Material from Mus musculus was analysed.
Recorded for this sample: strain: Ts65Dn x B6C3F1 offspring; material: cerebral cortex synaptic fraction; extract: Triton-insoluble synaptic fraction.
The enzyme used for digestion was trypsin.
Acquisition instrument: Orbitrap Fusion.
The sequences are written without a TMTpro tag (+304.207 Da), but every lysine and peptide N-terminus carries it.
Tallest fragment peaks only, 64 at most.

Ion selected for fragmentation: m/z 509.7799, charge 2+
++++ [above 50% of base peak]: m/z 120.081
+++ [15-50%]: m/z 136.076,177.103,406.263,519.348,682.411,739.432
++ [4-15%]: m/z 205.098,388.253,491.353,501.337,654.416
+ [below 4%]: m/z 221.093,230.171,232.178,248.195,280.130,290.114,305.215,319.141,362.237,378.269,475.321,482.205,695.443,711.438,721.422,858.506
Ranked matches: {"TLYGFGG": 0.95}
Modifications: only the fixed ones | Elemental formula: C42[13C]7H72N8[15N]2O13 | Theoretical neutral mass: 1017.5456 Da | Error: -0.3 ppm | Matched intensity: 94% | Bonds covered: 4 of 6 | Measured neutral mass: 1017.545 Da | Order not fixed by the main ion series: F5-G7
Marked peaks:
* 120.081 = imm F
* 136.076 = imm Y
* 177.103 = GF-CO internal
* 205.098 = GF internal
* 221.093 = YG internal
* 280.130 = y3
* 305.215 = whole tag
* 319.141 = y4-H2O
* 378.269 = a1
* 406.263 = b1
* 491.353 = a2
* 501.337 = b2-H2O
* 519.348 = b2
* 654.416 = a3
* 682.411 = b3
* 711.438 = a4
* 721.422 = b4-H2O
* 739.432 = b4